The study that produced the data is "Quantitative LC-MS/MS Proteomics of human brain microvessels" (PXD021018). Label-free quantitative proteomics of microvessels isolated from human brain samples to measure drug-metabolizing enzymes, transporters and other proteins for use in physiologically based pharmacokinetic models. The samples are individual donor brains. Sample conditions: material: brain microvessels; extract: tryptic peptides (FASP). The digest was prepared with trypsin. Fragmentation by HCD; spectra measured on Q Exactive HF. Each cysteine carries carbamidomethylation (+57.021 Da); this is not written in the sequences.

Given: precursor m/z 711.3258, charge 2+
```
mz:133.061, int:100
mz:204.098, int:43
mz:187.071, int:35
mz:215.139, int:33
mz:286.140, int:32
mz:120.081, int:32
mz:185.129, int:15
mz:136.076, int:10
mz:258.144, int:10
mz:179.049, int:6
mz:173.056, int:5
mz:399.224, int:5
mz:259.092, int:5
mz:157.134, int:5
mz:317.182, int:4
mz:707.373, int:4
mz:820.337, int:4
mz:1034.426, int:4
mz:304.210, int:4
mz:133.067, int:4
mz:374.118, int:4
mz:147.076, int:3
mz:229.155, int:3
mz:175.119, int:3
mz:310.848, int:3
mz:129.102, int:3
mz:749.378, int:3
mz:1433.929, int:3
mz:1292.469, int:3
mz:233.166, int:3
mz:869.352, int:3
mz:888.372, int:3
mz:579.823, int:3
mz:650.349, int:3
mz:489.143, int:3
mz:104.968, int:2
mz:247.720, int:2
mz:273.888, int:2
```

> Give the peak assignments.
  133.06 y1 +N
  204.10 y2 +A
  317.18 y3 +L
  173.06 b2 +DG
  286.14 b3 +L
  399.22 b4 +L
  1034.43 b9
  187.07 y2-NH3
  869.35 b8-H2O
  258.14 a3
  157.13 int AL-CO
  185.13 int AL
  259.09 int EE
  374.12 int DEE
  120.08 F immonium

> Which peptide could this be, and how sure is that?
DGLLDDEEFALAN (prob. 0.99)

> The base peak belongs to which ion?
m/z: 133.061 | Ion: y1 | Description: the last residue (N), charge 1+

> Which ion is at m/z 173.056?
Identity of m/z 173.056: b2 - the first 2 residues (DG), charge 1+.